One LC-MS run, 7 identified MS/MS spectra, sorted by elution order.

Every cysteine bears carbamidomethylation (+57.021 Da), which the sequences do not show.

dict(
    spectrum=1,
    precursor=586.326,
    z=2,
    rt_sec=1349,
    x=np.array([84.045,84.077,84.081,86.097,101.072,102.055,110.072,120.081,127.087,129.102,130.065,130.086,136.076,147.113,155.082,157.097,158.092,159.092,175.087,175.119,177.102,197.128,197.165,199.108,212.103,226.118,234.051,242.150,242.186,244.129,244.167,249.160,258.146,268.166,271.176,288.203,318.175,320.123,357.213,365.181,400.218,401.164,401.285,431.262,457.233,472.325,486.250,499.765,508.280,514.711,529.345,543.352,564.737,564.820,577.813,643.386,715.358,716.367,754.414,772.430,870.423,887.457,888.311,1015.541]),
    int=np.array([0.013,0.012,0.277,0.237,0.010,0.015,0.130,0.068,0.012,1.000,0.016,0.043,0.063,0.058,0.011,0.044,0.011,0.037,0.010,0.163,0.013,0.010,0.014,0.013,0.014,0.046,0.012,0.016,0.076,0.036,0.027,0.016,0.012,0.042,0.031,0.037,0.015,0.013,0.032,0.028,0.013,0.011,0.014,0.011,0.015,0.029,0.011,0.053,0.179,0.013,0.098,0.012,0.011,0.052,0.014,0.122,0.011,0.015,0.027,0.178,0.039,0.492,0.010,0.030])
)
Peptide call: [Carbamyl]-LKDENGALIR
Estimated probability: 99%
Peak labels:
m/z 84.045: imm(E-18)
m/z 84.081: imm(K-17)
m/z 86.097: imm(L/I)
m/z 102.055: imm(E)
m/z 129.102: a1
m/z 157.097: b1
m/z 158.092: y1-17
m/z 175.119: y1
m/z 242.150: int(GAL)
m/z 244.129: int(KD)
m/z 268.166: b2-17
m/z 271.176: y2-17
m/z 288.203: y2
m/z 400.218: b3
m/z 401.285: y3
m/z 472.325: y4
m/z 499.765: y9-17^2
m/z 508.280: y9^2
m/z 529.345: y5
m/z 577.813: p-17^2
m/z 643.386: y6
m/z 754.414: y7-18
m/z 772.430: y7
m/z 870.423: y8-17
m/z 887.457: y8
m/z 1015.541: y9

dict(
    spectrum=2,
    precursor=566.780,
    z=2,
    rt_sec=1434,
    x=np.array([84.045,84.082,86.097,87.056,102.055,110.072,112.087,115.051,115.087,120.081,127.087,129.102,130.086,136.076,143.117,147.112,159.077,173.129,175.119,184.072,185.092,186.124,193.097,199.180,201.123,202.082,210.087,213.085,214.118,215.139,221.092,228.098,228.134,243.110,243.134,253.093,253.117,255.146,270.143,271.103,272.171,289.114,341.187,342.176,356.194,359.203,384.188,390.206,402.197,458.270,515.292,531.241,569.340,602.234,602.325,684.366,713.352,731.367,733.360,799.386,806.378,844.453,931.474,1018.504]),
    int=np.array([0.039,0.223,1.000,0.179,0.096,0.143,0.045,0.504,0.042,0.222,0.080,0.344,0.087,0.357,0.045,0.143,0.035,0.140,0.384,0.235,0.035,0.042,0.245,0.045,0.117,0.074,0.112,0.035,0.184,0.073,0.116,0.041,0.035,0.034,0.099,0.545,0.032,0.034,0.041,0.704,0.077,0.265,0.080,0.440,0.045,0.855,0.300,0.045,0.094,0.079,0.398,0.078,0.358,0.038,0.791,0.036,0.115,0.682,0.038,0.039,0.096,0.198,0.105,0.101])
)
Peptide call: [Carbamyl]-ASSLESGVPSR
Estimated probability: 90%
Peak labels:
m/z 84.045: imm(E-18)
m/z 86.097: imm(L/I)
m/z 87.056: a1
m/z 102.055: imm(E)
m/z 112.087: imm(R-17)
m/z 115.051: b1
m/z 173.129: int(SL-28)
m/z 175.119: y1
m/z 184.072: b2-18
m/z 185.092: int(PS)
m/z 201.123: int(SL)
m/z 202.082: b2
m/z 215.139: int(LE-28)
m/z 243.134: int(LE)
m/z 271.103: b3-18
m/z 289.114: b3
m/z 342.176: y3-17
m/z 359.203: y3
m/z 384.188: b4-18
m/z 402.197: b4
m/z 458.270: y4
m/z 515.292: y5
m/z 531.241: b5
m/z 602.325: y6
m/z 713.352: y7-18
m/z 731.367: y7
m/z 844.453: y8
m/z 931.474: y9
m/z 1018.504: y10

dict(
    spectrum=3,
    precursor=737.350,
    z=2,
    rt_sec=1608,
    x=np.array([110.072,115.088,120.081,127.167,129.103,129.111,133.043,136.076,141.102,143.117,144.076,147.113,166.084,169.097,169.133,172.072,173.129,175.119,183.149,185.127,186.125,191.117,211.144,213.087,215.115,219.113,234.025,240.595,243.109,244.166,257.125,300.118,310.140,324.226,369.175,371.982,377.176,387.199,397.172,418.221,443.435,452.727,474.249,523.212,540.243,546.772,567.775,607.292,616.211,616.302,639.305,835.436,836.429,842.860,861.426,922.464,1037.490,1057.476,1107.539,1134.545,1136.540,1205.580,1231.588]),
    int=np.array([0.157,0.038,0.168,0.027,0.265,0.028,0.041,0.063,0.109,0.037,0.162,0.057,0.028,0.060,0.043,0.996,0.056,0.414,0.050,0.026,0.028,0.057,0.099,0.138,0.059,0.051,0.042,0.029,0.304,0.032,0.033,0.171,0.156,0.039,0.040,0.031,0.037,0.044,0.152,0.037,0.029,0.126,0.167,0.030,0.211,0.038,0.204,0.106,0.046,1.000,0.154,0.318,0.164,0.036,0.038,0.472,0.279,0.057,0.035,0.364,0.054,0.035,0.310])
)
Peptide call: [Carbamyl]-GAAPPDSPVVYSDR
Estimated probability: 99%
Peak labels:
m/z 136.076: imm(Y)
m/z 141.102: int(AP-28)
m/z 144.076: a2
m/z 169.097: int(AP)
m/z 172.072: b2
m/z 175.119: y1
m/z 213.087: int(PD)
m/z 215.115: a3
m/z 243.109: b3
m/z 300.118: int(PDS)
m/z 310.140: int(PPD)
m/z 377.176: y3
m/z 397.172: int(PPDS)
m/z 418.221: y7^2
m/z 452.727: y8-18^2
m/z 523.212: y4-17
m/z 540.243: y4
m/z 567.775: y10^2
m/z 607.292: y11-18^2
m/z 616.302: y11^2
m/z 639.305: y5
m/z 835.436: y7
m/z 922.464: y8
m/z 1037.490: y9
m/z 1134.545: y10
m/z 1231.588: y11

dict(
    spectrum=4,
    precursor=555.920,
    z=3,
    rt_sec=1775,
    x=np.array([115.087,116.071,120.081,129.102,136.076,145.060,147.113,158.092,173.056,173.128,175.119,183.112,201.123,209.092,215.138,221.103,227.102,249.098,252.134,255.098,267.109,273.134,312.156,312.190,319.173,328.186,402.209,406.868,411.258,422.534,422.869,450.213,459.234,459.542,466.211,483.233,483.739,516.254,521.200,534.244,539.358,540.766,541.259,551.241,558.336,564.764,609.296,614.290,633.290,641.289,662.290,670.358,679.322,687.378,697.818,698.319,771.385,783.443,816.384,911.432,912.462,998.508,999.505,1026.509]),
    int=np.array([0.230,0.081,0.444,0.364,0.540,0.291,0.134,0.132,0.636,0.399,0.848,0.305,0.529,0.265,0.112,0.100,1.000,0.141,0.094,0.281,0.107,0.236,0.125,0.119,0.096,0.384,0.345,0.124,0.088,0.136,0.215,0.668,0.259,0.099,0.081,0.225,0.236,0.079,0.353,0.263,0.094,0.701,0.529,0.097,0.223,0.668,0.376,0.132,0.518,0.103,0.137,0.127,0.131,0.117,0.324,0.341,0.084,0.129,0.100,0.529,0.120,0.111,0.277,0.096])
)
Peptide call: [Carbamyl]-EVEHYFRPDMGSR
Estimated probability: 99%
Peak labels:
m/z 120.081: imm(F)
m/z 136.076: imm(Y)
m/z 145.060: a1
m/z 158.092: y1-17
m/z 173.056: b1
m/z 175.119: y1
m/z 319.173: y3
m/z 422.534: y10^3
m/z 450.213: y4
m/z 483.233: y8^2
m/z 483.739: y8^2 13C
m/z 516.254: int(FRPD)
m/z 564.764: y9^2
m/z 633.290: y10^2
m/z 662.290: y6
m/z 697.818: y11^2
m/z 698.319: y11^2 13C

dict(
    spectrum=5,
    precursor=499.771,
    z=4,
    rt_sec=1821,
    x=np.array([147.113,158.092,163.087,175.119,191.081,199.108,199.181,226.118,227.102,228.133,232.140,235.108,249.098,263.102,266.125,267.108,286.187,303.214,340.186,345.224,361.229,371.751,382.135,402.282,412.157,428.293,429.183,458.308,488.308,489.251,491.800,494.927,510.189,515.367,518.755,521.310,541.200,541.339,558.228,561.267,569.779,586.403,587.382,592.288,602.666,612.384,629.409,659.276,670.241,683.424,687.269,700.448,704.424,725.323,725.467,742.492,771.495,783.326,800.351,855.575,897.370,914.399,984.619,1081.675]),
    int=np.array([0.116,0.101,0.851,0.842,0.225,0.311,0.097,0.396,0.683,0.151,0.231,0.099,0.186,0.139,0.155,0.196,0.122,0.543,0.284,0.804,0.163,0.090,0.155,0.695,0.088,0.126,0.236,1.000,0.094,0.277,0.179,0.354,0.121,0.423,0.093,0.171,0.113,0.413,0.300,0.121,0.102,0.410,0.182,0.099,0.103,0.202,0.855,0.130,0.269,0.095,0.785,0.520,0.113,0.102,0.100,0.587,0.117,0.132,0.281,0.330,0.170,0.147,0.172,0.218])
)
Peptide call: [Carbamyl]-FDEHQSKPEILNLVKR
Estimated probability: 99%
Peak labels:
m/z 158.092: y1-17
m/z 163.087: a1
m/z 175.119: y1
m/z 191.081: b1
m/z 199.108: int(PE-28)
m/z 227.102: int(PE)
m/z 228.133: int(LN)
m/z 249.098: int(EH-18)
m/z 266.125: int(HQ)
m/z 267.108: int(EH)
m/z 286.187: y2-17
m/z 303.214: y2
m/z 340.186: int(PEI)
m/z 361.229: y9^3
m/z 371.751: y6^2
m/z 382.135: int(DEH)
m/z 402.282: y3
m/z 428.293: y7^2
m/z 515.367: y4
m/z 521.310: y13^3
m/z 541.339: y9^2
m/z 602.666: y15^3
m/z 612.384: y5-17
m/z 629.409: y5
m/z 704.424: y12-17^2
m/z 725.467: y6-17
m/z 742.492: y6
m/z 855.575: y7
m/z 984.619: y8
m/z 1081.675: y9

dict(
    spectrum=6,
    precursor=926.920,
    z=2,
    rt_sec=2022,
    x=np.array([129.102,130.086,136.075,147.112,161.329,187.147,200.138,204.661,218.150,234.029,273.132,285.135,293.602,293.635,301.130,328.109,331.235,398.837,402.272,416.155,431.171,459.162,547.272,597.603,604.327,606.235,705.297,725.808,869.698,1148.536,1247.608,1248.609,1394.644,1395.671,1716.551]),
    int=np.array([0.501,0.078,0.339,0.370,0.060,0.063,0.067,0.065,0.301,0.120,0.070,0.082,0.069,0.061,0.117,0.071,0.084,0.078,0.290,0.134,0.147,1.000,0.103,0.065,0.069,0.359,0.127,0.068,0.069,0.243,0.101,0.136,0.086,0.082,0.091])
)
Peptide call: [Carbamyl]-DYHFVNATEESDALAK
Estimated probability: 99%
Peak labels:
m/z 129.102: y1-18
m/z 130.086: y1-17
m/z 136.075: imm(Y)
m/z 147.112: y1
m/z 200.138: y2-18
m/z 218.150: y2
m/z 273.132: int(YH-28)
m/z 285.135: int(HF)
m/z 301.130: int(YH)
m/z 331.235: y3
m/z 402.272: y4
m/z 431.171: a3
m/z 459.162: b3
m/z 604.327: y6
m/z 606.235: b4
m/z 705.297: b5
m/z 1148.536: y11
m/z 1247.608: y12
m/z 1248.609: y12 13C

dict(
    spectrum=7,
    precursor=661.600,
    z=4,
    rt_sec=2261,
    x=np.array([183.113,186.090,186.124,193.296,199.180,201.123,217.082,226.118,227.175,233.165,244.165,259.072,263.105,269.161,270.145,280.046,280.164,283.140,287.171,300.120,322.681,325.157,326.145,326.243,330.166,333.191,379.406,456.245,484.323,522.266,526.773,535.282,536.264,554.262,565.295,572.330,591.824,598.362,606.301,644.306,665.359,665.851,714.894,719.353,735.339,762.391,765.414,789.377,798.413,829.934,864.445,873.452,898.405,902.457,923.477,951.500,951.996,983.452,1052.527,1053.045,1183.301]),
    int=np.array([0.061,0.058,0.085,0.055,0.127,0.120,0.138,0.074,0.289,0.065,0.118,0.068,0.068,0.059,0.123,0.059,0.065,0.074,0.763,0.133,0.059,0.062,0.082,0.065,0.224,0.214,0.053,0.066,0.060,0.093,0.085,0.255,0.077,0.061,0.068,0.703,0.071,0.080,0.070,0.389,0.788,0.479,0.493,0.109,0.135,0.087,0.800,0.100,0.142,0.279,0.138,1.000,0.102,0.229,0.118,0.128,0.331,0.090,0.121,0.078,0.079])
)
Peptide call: [Carbamyl]-NGKPVTTGVSETVFLPREDHLFR at M+1
Estimated probability: 90%
Peak labels:
m/z 183.113: int(VT-18)
m/z 186.124: int(GK)
m/z 201.123: int(VT)
m/z 217.082: int(SE)
m/z 325.157: b3-18
m/z 326.145: b3-17
m/z 330.166: int(ETV)
m/z 456.245: int(PVTTG)
m/z 522.266: b5-17
m/z 526.773: y8-17^2
m/z 535.282: y8^2
m/z 572.330: y4
m/z 591.824: y9^2
m/z 665.359: y10^2
m/z 714.894: y11^2
m/z 765.414: y12^2
m/z 798.413: b8
m/z 829.934: y13^2
m/z 864.445: y14-18^2
m/z 873.452: y14^2
m/z 951.500: y16^2
m/z 951.996: y16^2 13C

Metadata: Taxonomy: Homo sapiens. Pilot study comparing proteomics quantification strategies (label-free, tandem mass tag labelling and data-independent acquisition) on lung squamous cell carcinomas and adjacent lung tissues. This dataset is the label-free arm: four tumour and four adjacent non-tumour tissue samples, each split into 12 basic reversed-phase fractions and injected in duplicate. The digestion used trypsin. The experiment used HCD for fragmentation.